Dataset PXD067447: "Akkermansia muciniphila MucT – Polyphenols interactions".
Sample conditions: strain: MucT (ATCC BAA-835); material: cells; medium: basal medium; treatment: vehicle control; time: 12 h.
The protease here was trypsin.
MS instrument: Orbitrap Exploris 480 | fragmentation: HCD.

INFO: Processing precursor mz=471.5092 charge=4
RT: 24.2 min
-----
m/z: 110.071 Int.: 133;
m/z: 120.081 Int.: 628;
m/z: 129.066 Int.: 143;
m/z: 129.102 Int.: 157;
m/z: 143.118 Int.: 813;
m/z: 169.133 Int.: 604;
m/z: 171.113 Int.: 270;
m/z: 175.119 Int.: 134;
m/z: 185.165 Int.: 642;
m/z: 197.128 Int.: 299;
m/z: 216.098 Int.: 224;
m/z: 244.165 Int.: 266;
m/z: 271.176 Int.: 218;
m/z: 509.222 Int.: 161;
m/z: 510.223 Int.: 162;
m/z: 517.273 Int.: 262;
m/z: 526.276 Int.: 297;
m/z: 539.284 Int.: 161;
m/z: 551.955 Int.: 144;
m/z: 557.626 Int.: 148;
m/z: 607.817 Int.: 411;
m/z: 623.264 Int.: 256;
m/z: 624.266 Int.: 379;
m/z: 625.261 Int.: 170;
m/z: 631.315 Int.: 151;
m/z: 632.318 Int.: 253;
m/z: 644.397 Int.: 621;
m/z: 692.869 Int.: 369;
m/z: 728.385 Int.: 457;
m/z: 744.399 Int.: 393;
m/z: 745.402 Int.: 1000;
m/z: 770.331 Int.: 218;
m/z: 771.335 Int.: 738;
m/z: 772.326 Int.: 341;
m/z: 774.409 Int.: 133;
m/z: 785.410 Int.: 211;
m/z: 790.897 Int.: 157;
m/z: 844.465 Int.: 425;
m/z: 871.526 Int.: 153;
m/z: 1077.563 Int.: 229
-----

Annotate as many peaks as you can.
y1 at 175.119; y4 at 517.273; y6 at 774.409; y9 at 1077.563; y9^2 at 539.284; y10^2 at 607.817; y12^2 at 692.869; y13^2 at 728.385; y14^2 at 785.410; y15^3 at 557.626; a2 at 185.165; immonium H at 110.071; immonium F at 120.081

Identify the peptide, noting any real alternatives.
1) VITNAGLHGFVEKVNER, 99%

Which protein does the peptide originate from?
Sec translocon accessory complex subunit YajC (Amuc_0275, B2UMR1), residues 70 to 86.

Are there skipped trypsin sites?
Cleavage did not occur after K13; the total is 1.

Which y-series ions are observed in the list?
y1, y4, y6, y9, y10, y12, y13, y14 and y15.